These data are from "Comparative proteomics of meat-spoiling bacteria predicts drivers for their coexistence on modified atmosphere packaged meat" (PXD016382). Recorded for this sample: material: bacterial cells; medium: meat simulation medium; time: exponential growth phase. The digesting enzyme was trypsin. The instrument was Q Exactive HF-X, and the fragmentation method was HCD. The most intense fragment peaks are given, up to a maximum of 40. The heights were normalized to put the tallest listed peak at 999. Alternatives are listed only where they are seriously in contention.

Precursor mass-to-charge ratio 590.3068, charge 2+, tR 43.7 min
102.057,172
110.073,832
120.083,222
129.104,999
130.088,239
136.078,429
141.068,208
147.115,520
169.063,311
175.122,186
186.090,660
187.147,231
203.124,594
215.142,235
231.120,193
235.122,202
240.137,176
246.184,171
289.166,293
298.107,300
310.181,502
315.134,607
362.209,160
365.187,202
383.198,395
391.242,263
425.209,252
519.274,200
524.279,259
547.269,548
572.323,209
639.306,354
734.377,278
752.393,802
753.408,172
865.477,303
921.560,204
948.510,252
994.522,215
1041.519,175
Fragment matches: 147.115 y1 +K, 310.181 y2 +Y, 425.209 y3 +D, 524.279 y4 +V, 639.306 y5 +D, 752.393 y6 +I, 865.477 y7 +I, 994.522 y8 +E, 186.090 b2 +AN, 315.134 b3 +E, 129.104 y1-H2O, 130.088 y1-NH3, 734.377 y6-H2O, 169.063 b2-NH3, 298.107 b3-NH3, 102.057 imm(E), 136.078 imm(Y)
Peptide call: ANEIIDVDYK 0.99
Modified residues: none; Intensity explained: 53%; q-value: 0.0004; Order taken from the database: A1-N2